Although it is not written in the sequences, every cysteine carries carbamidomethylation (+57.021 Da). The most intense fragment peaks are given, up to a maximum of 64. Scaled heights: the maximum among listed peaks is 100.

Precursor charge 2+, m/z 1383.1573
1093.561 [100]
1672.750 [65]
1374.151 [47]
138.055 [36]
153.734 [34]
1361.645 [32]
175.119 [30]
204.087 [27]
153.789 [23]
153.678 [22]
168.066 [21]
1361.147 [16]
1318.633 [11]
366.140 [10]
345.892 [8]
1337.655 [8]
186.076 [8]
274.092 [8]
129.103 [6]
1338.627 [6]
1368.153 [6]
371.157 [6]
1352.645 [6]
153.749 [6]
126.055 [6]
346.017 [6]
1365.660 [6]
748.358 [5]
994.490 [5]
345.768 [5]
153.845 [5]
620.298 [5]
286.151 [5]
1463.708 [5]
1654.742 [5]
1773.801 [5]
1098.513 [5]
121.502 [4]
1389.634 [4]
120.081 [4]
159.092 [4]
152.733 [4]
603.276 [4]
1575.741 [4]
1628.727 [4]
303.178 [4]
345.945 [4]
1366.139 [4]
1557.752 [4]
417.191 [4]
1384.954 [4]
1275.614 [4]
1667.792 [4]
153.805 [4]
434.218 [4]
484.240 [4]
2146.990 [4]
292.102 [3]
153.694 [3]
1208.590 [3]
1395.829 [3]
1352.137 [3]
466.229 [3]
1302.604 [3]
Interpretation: ESATITCLVTGFSPADVFVQWMQR with a sodium ion in place of a proton (+21.982 Da) (unlocalised) (0.40)
Measured neutral mass: 2764.300 Da
Assigned peaks: 1093.561 (y8); 1672.750 (b16); 1374.151 (parent-18^2); 1361.645 (a13); 175.119 (y1); 371.157 (int. SPAD); 748.358 (y5); 994.490 (y7); 620.298 (y4); 286.151 (y2-17); 1463.708 (y12); 1654.742 (b16-18); 1098.513 (b10); 1389.634 (b13); 120.081 (imm F); 159.092 (imm W); 603.276 (y4-17); 303.178 (y2); 417.191 (y3-17); 1667.792 (y14); 434.218 (y3); 1208.590 (y9); 1302.604 (b12)

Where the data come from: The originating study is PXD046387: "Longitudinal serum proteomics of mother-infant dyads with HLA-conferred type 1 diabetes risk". The sample derives from Homo sapiens. Sample details: material: serum; clinical group: HLA-conferred type 1 diabetes risk; time: time of delivery. Cleavage enzyme: trypsin. The mass spectrometer used was Q Exactive HF, with HCD as the fragmentation method.